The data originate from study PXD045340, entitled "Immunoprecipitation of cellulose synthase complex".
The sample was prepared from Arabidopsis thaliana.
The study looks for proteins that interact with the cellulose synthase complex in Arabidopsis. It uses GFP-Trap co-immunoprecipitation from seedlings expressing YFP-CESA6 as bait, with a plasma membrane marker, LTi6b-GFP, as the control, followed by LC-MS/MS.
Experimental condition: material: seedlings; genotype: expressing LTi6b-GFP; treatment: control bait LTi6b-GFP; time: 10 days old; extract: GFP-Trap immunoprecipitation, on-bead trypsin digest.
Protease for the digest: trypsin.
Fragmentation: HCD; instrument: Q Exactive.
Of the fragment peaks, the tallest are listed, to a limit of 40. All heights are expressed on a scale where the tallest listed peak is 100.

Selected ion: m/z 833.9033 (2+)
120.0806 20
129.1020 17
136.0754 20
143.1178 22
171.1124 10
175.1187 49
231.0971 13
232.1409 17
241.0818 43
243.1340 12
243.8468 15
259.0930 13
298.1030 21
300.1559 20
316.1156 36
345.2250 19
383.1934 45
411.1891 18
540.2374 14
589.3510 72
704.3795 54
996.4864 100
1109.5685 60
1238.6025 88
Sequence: EEGLELYEDMILGR
Confidence: almost certain, 99%
Chemical formula: C72H115N17O26S
Precursor error: +0.0 ppm
Share of listed intensity explained: 88%
Observed mass: 1665.792 Da
Annotation: {"996.49": "y8", "1238.60": "y10", "589.35": "y5", "1109.57": "y9", "704.38": "y6", "175.12": "y1", "241.08": "b2-H2O", "316.12": "b3", "143.12": "internal GL-CO", "298.10": "b3-H2O", "300.16": "internal EGL", "136.08": "imm. Y", "345.23": "y3", "411.19": "b4-H2O", "232.14": "y2", "540.24": "b5-H2O", "259.09": "b2", "231.10": "a2", "243.13": "internal LE", "171.11": "internal GL"}